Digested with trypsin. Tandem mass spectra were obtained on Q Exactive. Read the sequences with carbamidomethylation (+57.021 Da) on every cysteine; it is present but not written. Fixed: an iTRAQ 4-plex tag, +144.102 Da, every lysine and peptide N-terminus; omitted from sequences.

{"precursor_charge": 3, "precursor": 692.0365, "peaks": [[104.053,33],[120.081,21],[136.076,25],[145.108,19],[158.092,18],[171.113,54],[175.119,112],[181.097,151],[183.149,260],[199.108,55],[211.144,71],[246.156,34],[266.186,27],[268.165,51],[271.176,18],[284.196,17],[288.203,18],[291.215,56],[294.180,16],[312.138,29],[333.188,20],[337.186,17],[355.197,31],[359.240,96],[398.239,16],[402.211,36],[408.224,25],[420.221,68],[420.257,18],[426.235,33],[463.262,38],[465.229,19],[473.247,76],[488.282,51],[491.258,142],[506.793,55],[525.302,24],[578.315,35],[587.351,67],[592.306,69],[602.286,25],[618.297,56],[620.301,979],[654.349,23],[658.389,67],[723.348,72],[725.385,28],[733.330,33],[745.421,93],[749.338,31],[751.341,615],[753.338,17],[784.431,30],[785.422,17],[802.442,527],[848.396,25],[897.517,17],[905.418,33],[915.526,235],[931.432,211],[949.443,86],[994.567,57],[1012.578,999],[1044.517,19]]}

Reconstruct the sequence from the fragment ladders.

The neutral mass of the precursor (m/z 692.0365, 3+) is 2073.088 Da.

y ions, from the C-terminus, starting at water plus a proton (19.018):
y1 175.119: +156.101 = R
y2 288.203: +113.084 = L/I
y3 359.240: +71.037 = A
y4 488.282: +129.042 = E
y5 587.351: +99.069 = V
y6 658.389: +71.038 = A
y7 745.421: +87.032 = S
y8 802.442: +57.021 = G
y9 915.526: +113.084 = L/I
y10 1012.578: +97.052 = P
From: last y ion; to: whole peptide (MH+); difference: 1061.52 = an unassigned stretch

Starting from a proton (1.007), the b series reads from the N-terminus:
b1 246.156: +245.149 = T with the terminal +144.10
b2 333.188: +87.032 = S
b3 420.221: +87.033 = S
b4 491.258: +71.037 = A
b5 620.301: +129.043 = E
b6 751.341: +131.040 = M
b7 848.396: +97.055 = P
b8 949.443: +101.047 = T

b 949.443 plus y 1012.578 differs from the neutral mass plus two protons by 113.08 = L/I

The peptide TSSAEMPTIPLGSAVEAIR is the match, with a theoretical mass of 2073.090 Da. The masses do not tell L from I, so that choice is not read from the ladders.

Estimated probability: 99%
Identified fragments: 104.053 [M immonium], 145.108 [cleaved tag], 158.092 [y1-NH3], 171.113 [internal LG], 175.119 [y1], 181.097 [internal PT-H2O], 183.149 [internal IP-CO], 199.108 [internal PT], 211.144 [internal IP], 246.156 [b1], 268.165 [internal PLG], 271.176 [y2-NH3], 288.203 [y2], 294.180 [y5^2], 333.188 [b2], 355.197 [internal PLGS], 359.240 [y3], 402.211 [b3-H2O], 420.221 [b3], 426.235 [internal PLGSA], 463.262 [a4], 473.247 [b4-H2O], 488.282 [y4], 491.258 [b4], 506.793 [y10^2], 525.302 [internal PLGSAV], 587.351 [y5], 592.306 [a5], 602.286 [b5-H2O], 620.301 [b5], 658.389 [y6], 723.348 [a6], 733.330 [b6-H2O], 745.421 [y7], 751.341 [b6], 784.431 [y8-H2O], 785.422 [y8-NH3], 802.442 [y8], 848.396 [b7], 897.517 [y9-H2O], 915.526 [y9], 931.432 [b8-H2O], 949.443 [b8], 994.567 [y10-H2O], 1012.578 [y10], 1044.517 [b9-H2O]